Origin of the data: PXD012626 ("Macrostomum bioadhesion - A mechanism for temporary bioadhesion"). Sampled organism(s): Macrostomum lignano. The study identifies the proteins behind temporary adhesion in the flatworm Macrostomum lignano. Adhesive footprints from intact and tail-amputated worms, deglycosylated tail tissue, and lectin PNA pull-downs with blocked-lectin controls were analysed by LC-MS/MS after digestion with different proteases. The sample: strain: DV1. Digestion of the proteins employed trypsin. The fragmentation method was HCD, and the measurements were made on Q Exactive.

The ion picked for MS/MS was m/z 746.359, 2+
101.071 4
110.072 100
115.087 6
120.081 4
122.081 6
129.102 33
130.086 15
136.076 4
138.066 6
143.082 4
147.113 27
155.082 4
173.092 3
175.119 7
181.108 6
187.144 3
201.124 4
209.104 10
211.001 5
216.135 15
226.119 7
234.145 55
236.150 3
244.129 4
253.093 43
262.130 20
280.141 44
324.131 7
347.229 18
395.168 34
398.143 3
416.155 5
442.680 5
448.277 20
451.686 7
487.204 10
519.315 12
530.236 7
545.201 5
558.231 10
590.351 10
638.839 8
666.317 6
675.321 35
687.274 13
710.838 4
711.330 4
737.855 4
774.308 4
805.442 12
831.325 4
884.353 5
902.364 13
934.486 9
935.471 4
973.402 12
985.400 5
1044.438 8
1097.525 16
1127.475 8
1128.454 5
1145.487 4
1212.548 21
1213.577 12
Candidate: AAHDYESQAATLSK, probability 99%
Modifications: none | Calculated mass: 1490.7001 Da | Explained intensity: 86% | Measured neutral mass: 1490.703 Da | Order taken from the database: none
Matched peaks: Imm-Q (101.071), Imm-H (110.072), a2 (115.087), y1-H2O (129.102), y1-NH3 (130.086), Imm-Y (136.076), b2 (143.082), y1 (147.113), int AT-H2O (155.082), int AT (173.092), int AH-CO (181.108), int LS (201.124), int AH (209.104), y2-H2O (216.135), int AAT-H2O (226.119), y2 (234.145), int AAT (244.129), int HD (253.093), b3-H2O (262.130), b3 (280.141), int AHD (324.131), y3 (347.229), b4 (395.168), int HDY (416.155), b8-H2O²⁺ (442.680), y4 (448.277), b8²⁺ (451.686), b9²⁺ (487.204), y5 (519.315), a5 (530.236), int HDYE (545.201), b5 (558.231), y6 (590.351), y12-H2O²⁺ (666.317), y12²⁺ (675.321), b6 (687.274), y13²⁺ (710.838), b7 (774.308), y8 (805.442), b8-H2O (884.353), b8 (902.364), y9 (934.486), b9 (973.402), b10 (1044.438), b11-H2O (1127.475), b11-NH3 (1128.454), b11 (1145.487)